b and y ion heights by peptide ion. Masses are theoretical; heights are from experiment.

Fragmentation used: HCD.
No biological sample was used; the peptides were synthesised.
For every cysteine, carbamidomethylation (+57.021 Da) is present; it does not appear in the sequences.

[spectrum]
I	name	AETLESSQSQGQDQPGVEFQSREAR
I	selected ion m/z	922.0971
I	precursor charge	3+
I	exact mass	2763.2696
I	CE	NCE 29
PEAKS
175.119 (45) <y1>
201.087 (321) <b2>
246.156 (113) <y2>
302.135 (411) <b3>
309.670 (24) <y5 2+>
373.699 (26) <y6 2+>
375.199 (14) <y3>
415.219 (95) <b4>
447.233 (65) <y7 2+>
511.754 (154) <y8 2+>
544.261 (84) <b5>
561.289 (21) <y9 2+>
589.799 (38) <y10 2+>
631.293 (29) <b6>
638.326 (516) <y11 2+>
702.355 (524) <y12 2+>
718.325 (17) <b7>
759.868 (121) <y13 2+>
823.898 (71) <y14 2+>
846.384 (30) <b8>
852.408 (457) <y15 2+>
893.459 (26) <y7>
916.438 (302) <y16 2+>
933.416 (30) <b9>
959.954 (636) <y17 2+>
1023.983 (228) <y18 2+>
1061.475 (18) <b10>
1067.499 (482) <y19 2+>
1111.015 (1000) <y20 2+>
1175.536 (665) <y21 2+>
1232.078 (166) <y22 2+>
1275.644 (29) <y11>
1282.602 (230) <y23 2+>
1403.703 (77) <y12>

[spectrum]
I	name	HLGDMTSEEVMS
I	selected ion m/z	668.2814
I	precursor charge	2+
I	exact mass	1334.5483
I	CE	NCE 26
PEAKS
106.050 (56) <y1>
237.090 (395) <y2>
436.184 (51) <b8 2+>
500.706 (294) <b9 2+>
550.240 (205) <b10 2+>
554.239 (39) <b5>
655.287 (62) <b6>
742.319 (63) <b7>
871.361 (74) <b8>
1000.404 (699) <b9>
1099.472 (1000) <b10>

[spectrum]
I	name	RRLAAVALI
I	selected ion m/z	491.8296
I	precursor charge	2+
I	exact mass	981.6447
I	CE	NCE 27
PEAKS
132.102 (152) <y1>
245.186 (164) <y2>
249.169 (7) <b4 2+>
284.688 (40) <b5 2+>
313.210 (17) <b2>
316.223 (15) <y3>
334.222 (123) <b6 2+>
369.740 (510) <b7 2+>
426.282 (1000) <b8 2+>
568.368 (12) <b5>
667.436 (41) <b6>
738.473 (146) <b7>
826.551 (7) <y8>
851.557 (47) <b8>

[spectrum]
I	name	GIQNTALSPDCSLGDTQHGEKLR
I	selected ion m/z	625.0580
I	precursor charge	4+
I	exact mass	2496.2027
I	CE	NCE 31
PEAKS
171.113 (138) <b2>
175.119 (88) <y1>
288.203 (85) <y2>
299.171 (91) <b3>
370.214 (84) <y6 2+>
413.214 (44) <b4>
416.298 (43) <y3>
484.767 (188) <y8 2+>
500.912 (58) <y13 3+>
514.262 (102) <b5>
542.281 (89) <y9 2+>
570.791 (734) <y10 2+>
571.606 (1000) <y15 3+>
585.299 (113) <b6>
600.616 (346) <y16 3+>
602.362 (110) <y5>
627.333 (360) <y11 2+>
670.849 (445) <y12 2+>
698.383 (102) <b7>
739.421 (112) <y6>
750.865 (375) <y13 2+>
785.415 (83) <b8>
808.378 (234) <y14 2+>
856.905 (491) <y15 2+>
900.421 (268) <y16 2+>
956.963 (44) <y17 2+>
968.527 (67) <y8>
992.481 (49) <y18 2+>
1140.576 (64) <y10>

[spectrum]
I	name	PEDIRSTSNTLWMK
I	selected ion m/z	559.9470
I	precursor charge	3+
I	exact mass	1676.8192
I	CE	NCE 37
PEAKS
147.113 (1000) <y1>
227.103 (324) <b2>
278.153 (766) <y2>
342.130 (217) <b3>
400.201 (32) <b7 2+>
443.717 (61) <b8 2+>
455.214 (29) <b4>
464.233 (347) <y3>
500.738 (294) <b9 2+>
551.262 (254) <b10 2+>
577.317 (52) <y4>
607.804 (37) <b11 2+>
611.315 (42) <b5>
668.856 (287) <y11 2+>
678.364 (88) <y5>
726.369 (94) <y12 2+>
790.891 (119) <y13 2+>
792.407 (51) <y6>
799.394 (44) <b7>
886.427 (40) <b8>
1000.469 (124) <b9>
1101.517 (211) <b10>
1214.601 (148) <b11>

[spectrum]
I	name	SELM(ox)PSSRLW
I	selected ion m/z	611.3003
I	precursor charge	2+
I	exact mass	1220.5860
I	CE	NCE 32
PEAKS
205.097 (22) <y1>
217.082 (218) <b2>
318.181 (5) <y2>
330.166 (229) <b3>
373.203 (32) <y6 2+>
446.721 (45) <y7 2+>
452.713 (3) <b8 2+>
474.282 (8) <y3>
477.201 (53) <b4>
503.263 (10) <y8 2+>
509.255 (2) <b9 2+>
561.314 (20) <y4>
648.346 (39) <y5>
745.399 (1000) <y6>
892.435 (113) <y7>
904.419 (5) <b8>
1005.519 (33) <y8>
1017.503 (6) <b9>

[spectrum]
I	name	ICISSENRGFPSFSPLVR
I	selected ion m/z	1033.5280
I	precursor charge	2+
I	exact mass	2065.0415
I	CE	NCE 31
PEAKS
175.119 (1000) <y1>
274.122 (464) <b2>
274.187 (60) <y2>
387.206 (115) <b3>
484.324 (194) <y4>
571.356 (199) <y5>
688.875 (670) <y12 2+>
796.913 (109) <y14 2+>
840.429 (136) <y15 2+>
896.971 (170) <y16 2+>
902.509 (674) <y8>
960.457 (273) <b8>
1049.578 (157) <y9>
1106.599 (508) <y10>
1164.547 (332) <b10>
1348.631 (61) <b12>
1495.700 (94) <b13>
1582.732 (386) <b14>
1679.785 (56) <b15>
1891.937 (276) <b17>

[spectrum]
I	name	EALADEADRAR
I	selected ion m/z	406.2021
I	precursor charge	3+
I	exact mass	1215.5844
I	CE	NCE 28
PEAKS
175.119 (22) <y1>
201.087 (29) <b2>
201.632 (60) <y3 2+>
246.156 (10) <y2>
259.146 (6) <y4 2+>
294.664 (47) <y5 2+>
314.171 (2) <b3>
359.186 (241) <y6 2+>
402.257 (17) <y3>
416.699 (461) <y7 2+>
452.218 (1000) <y8 2+>
508.760 (342) <y9 2+>
544.278 (54) <y10 2+>
588.321 (1) <y5>

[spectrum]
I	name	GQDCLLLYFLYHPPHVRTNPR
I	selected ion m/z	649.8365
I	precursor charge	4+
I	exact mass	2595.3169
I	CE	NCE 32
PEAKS
175.119 (66) <y1>
186.087 (326) <b2>
272.172 (36) <y2>
301.114 (110) <b3>
358.537 (18) <y9 3+>
404.223 (51) <y10 3+>
458.578 (29) <y11 3+>
488.775 (62) <y8 2+>
496.272 (40) <y12 3+>
537.302 (1000) <y9 2+>
545.295 (109) <y13 3+>
574.229 (22) <b5>
599.650 (186) <y14 3+>
605.831 (413) <y10 2+>
637.344 (243) <y15 3+>
675.039 (187) <y16 3+>
687.363 (530) <y11 2+>
712.734 (58) <y17 3+>
743.905 (385) <y12 2+>
804.420 (37) <y19 3+>
817.439 (587) <y13 2+>
898.971 (688) <y14 2+>
955.513 (396) <y15 2+>
1012.055 (197) <y16 2+>
1068.597 (59) <y17 2+>
1073.596 (42) <y9>

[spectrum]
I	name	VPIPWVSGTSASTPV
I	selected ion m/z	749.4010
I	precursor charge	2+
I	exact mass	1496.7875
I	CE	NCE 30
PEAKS
118.086 (17) <y1>
197.128 (56) <b2>
215.139 (1000) <y2>
310.213 (27) <b3>
316.187 (40) <y3>
593.345 (45) <b5>
692.413 (55) <b6>
836.466 (16) <b8>
937.514 (28) <b9>
1024.546 (24) <b10>
1095.583 (35) <b11>
1182.615 (23) <b12>
1283.663 (30) <b13>

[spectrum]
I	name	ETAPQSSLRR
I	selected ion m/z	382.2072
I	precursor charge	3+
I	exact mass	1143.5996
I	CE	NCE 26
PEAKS
175.119 (21) <y1>
231.098 (11) <b2>
266.172 (9) <y4 2+>
309.688 (80) <y5 2+>
373.717 (138) <y6 2+>
422.243 (1000) <y7 2+>
457.762 (341) <y8 2+>
508.286 (71) <y9 2+>
618.368 (9) <y5>
746.427 (3) <y6>